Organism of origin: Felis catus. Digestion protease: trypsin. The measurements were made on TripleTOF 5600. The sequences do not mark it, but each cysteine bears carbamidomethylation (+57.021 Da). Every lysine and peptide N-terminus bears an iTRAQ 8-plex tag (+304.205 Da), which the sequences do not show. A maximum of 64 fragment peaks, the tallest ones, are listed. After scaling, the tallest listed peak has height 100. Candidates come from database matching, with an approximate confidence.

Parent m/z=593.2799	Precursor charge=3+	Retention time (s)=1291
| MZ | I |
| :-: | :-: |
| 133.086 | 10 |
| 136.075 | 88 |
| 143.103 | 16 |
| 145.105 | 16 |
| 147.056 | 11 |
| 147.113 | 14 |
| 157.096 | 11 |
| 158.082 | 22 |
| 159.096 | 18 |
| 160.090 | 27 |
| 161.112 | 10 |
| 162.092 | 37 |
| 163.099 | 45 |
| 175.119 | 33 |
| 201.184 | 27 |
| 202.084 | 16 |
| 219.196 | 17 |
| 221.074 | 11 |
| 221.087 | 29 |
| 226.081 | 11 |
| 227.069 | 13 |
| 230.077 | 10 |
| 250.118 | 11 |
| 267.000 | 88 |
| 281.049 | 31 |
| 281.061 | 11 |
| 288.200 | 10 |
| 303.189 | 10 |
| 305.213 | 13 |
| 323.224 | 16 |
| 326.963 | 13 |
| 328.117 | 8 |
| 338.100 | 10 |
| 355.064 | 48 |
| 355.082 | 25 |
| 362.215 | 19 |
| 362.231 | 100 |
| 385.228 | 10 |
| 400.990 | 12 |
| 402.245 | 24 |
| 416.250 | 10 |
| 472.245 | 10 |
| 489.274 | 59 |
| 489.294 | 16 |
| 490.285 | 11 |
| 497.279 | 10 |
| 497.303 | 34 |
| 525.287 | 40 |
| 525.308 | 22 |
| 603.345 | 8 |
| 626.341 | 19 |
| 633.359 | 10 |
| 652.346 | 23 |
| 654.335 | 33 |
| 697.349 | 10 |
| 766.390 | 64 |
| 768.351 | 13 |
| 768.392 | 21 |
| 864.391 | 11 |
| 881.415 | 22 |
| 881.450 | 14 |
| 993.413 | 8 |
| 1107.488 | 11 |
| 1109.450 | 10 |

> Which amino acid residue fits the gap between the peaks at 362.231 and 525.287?
The gap equals 163.056 and corresponds to tyrosine (Y), which has a residue mass of 163.063.

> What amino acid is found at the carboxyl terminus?
That is arginine (R).

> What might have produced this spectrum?
GYENEDNYSNIR
Est. probability: 99%

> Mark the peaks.
136.075 immonium Y | 175.119 y(1) | 202.084 internal SN | 230.077 internal DN | 288.200 y(2) | 305.213 cleaved tag | 362.231 b(1) | 402.245 y(3) | 472.245 y(4)-NH3 | 489.274 y(4) | 497.303 a(2) | 525.287 b(2) | 626.341 a(3) | 652.346 y(5) | 654.335 b(3) | 766.390 y(6) | 768.392 b(4) | 864.391 y(7)-NH3 | 881.415 y(7) | 993.413 y(8)-NH3 | 1107.488 y(9)-NH3 | 1109.450 b(7)-NH3

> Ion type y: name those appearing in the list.
y1, y2, y3, y4, y5, y6 and y7.

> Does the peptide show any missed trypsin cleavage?
It has none.

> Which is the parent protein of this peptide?
Myotubularin phosphatase domain-containing protein (MTMR6, A0ABI7ZQK7), residues 292 to 303.